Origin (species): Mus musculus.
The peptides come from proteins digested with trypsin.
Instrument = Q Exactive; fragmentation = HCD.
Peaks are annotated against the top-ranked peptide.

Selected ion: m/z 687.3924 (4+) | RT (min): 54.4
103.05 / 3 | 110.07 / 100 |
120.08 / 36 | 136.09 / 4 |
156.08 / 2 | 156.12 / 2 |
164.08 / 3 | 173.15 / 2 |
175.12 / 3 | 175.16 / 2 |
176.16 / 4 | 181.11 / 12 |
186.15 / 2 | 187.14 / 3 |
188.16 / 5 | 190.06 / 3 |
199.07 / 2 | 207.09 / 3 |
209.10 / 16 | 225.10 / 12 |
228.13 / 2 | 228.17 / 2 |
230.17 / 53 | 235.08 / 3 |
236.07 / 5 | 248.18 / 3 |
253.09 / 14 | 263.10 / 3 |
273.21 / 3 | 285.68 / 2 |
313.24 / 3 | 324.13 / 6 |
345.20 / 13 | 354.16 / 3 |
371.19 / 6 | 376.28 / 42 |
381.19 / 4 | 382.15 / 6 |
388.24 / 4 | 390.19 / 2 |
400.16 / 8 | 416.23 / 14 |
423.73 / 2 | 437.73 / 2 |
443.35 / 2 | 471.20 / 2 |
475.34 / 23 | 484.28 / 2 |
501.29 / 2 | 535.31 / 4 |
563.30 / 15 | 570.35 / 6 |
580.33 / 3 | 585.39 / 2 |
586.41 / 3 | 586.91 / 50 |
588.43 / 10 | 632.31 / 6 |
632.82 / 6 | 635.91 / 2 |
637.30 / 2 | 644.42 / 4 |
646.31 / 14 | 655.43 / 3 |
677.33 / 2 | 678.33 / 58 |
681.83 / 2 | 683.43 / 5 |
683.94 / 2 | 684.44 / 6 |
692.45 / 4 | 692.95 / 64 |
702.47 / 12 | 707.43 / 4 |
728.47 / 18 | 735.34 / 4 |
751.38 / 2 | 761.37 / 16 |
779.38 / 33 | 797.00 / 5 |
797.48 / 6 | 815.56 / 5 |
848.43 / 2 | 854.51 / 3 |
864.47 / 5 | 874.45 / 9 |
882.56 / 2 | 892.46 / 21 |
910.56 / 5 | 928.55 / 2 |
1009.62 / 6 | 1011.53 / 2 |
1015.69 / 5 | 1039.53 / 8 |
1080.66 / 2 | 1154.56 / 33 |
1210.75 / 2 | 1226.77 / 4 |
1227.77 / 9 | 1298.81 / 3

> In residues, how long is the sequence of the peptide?
18 residues.

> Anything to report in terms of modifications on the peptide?
Yes; a TMT 6/10/11-plex tag on the N-terminus, a TMT 6/10/11-plex tag on K13 and a TMT 6/10/11-plex tag on K18.

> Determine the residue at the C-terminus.
Lysine [K].

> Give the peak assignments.
376.28 [y1 +K(tmt)] | 475.34 [y2 +V] | 588.43 [y3 +L] | 702.47 [y4 +N] | 815.56 [y5 +L] | 586.91 [y6++ +K(tmt)] | 644.42 [y7++ +D] | 692.95 [y8++ +P] | 728.47 [y9++ +A] | 797.00 [y10++ +H] | 854.51 [y11++ +D] | 345.20 [b1 +(tmt)-D] | 416.23 [b2 +A] | 563.30 [b3 +F] | 678.33 [b4 +D] | 779.38 [b5 +T] | 892.46 [b6 +L] | 1039.53 [b7 +F] | 1154.56 [b8 +D] | 646.31 [b9++ +H] | 681.83 [b10++ +A] | 635.91 [y7-NH3++] | 683.94 [y8-H2O++] | 684.44 [y8-NH3++] | 761.37 [b5-H2O] | 874.45 [b6-H2O] | 637.30 [b9-H2O++] | 388.24 [a2] | 535.31 [a3] | 751.38 [a5] | 864.47 [a6] | 1011.53 [a7] | 181.11 [int(HA-CO)] | 209.10 [int(HA)] | 225.10 [int(DH-CO)] | 228.13 [int(LN)] | 253.09 [int(DH)] | 263.10 [int(FD)] | 324.13 [int(DHA)] | 400.16 [int(FDH)] | 471.20 [int(FDHA)] | 570.35 [int(PDK(tmt))] | 585.39 [int(K(tmt)LN)] | 683.43 [int(PDK(tmt)L)] | 797.48 [int(PDK(tmt)LN)] | 910.56 [int(PDK(tmt)LNL)] | 110.07 [immonium H] | 120.08 [immonium F] | 230.17 [intact tag]

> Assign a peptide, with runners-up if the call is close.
{"(tmt)-DAFDTLFDHAPDK(tmt)LNLVK(tmt)": "99%"}

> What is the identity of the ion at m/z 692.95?
m/z 692.95 is labelled y8++, which refers to the last 8 residues (PDKLNLVK), charge 2+.

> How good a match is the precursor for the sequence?
The m/z calculates to 687.3900, so the error is +3.5 ppm.